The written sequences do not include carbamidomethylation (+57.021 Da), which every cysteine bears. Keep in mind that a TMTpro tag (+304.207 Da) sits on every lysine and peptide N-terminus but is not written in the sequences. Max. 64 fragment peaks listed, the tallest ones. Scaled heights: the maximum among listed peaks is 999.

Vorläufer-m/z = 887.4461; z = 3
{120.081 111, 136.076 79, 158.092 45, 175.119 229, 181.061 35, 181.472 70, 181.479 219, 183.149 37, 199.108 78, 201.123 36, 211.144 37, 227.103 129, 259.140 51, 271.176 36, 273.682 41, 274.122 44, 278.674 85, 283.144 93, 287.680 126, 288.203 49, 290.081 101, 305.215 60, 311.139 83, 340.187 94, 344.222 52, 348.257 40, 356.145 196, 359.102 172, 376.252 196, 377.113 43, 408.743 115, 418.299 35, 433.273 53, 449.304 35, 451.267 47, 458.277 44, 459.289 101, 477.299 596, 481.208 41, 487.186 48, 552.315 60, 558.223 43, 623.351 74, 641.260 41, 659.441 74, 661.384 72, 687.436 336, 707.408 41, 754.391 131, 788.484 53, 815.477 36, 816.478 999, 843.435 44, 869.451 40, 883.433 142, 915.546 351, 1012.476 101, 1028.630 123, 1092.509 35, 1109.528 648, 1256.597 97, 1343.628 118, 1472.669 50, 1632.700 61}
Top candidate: ATPIEVLCESFPEEMATYLR - 0.99
PTMs: only the fixed ones | Molecular formula: C112[13C]7H187N25[15N]2O37S2 | Calculated mass: 2659.3198 Da | Precursor mass error: -1.3 ppm | Intensity explained: 80% | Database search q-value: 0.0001 | Protein: Casein kinase I isoform gamma-2 (Csnk1g2, Q8BVP5) | Residues the ladder does not order: P3-I4
Ions assigned: 120.081 is immonium F, 136.076 is immonium Y, 158.092 is y1-NH3+, 175.119 is y1+, 183.149 is int(PI-CO), 199.108 is int(TP), 211.144 is int(PI), 227.103 is int(PE), 271.176 is y2-NH3+, 274.122 is int(LC), 288.203 is y2+, 290.081 is int(CE), 305.215 is tag ion, 340.187 is int(PIE), 348.257 is a1+, 356.145 is int(PEE), 359.102 is int(CES-H2O), 376.252 is b1+, 377.113 is int(CES), 449.304 is a2+, 451.267 is y3+, 459.289 is b2-H2O+, 477.299 is b2+, 487.186 is int(PEEM), 552.315 is y4+, 558.223 is int(PEEMA), 623.351 is y5+, 659.441 is a4+, 687.436 is b4+, 754.391 is y6+, 788.484 is a5+, 816.478 is b5+, 883.433 is y7+, 915.546 is b6+, 1012.476 is y8+, 1028.630 is b7+, 1109.528 is y9+, 1256.597 is y10+, 1343.628 is y11+, 1472.669 is y12+, 1632.700 is y13+

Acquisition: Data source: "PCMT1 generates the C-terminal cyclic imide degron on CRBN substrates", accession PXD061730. Species in the dataset: Homo sapiens and Mus musculus. Sample details: run type: fraction series; material: hippocampus; tmt channels: wild type and Crbn knockout mice (4 each); fraction: 14. Protein cleavage by trypsin. How were the spectra acquired? On Orbitrap Eclipse, using HCD.